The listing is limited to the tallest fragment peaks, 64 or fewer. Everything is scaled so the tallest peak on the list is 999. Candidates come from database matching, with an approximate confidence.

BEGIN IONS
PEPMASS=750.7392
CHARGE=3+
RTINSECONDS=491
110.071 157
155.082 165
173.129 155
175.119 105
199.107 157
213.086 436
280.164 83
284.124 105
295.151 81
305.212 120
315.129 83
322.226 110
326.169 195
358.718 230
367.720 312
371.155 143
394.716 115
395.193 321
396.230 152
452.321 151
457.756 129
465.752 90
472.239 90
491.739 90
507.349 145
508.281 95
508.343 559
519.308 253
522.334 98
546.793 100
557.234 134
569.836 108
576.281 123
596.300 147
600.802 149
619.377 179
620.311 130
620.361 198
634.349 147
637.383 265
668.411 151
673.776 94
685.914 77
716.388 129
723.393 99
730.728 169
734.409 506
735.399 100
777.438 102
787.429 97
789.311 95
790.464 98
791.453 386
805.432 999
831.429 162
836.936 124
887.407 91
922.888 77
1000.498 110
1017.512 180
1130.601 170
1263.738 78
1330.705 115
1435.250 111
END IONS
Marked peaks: y2 (508.34), y3 (637.38), y4^2 (367.72), y5 (791.45), y5^2 (396.23), y11^2 (723.39), b2 (519.31), b3 (620.36), b4 (734.41), b5 (805.43), b7 (1017.51), b8 (1130.60), b10 (1330.71), y3-18 (619.38), y4-18^2 (358.72), y7-18^2 (508.28), b4-18 (716.39), b5-18 (787.43), b7-17 (1000.50), a5 (777.44), int GP (155.08), int PD (213.09), int APD (284.12), int PDL (326.17), tag ion (305.21)
ID: [+304.2071]-VDTNAPDLSLEGPEGK[+304.2071]
Conf.: confident, 99%
Close rivals: none in contention
Chemical formula: C85[13C]14H162N20[15N]4O34 | Monoisotopic mass: 2249.2036 Da | Matched intensity: 56% | Cleavages seen: 11 of 15 | From protein: Neuroblast differentiation-associated protein AHNAK (AHNAK, Q09666) | Organism: Homo sapiens | Neutral mass: 2249.196 Da

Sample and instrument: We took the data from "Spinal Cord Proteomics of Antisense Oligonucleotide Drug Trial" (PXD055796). Species of origin: Homo sapiens. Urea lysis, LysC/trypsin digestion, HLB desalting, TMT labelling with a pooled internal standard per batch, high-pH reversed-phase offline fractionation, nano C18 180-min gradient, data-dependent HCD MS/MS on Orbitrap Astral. Proteins were proteolysed with trypsin. Spectra from Orbitrap Astral, fragmentation method HCD.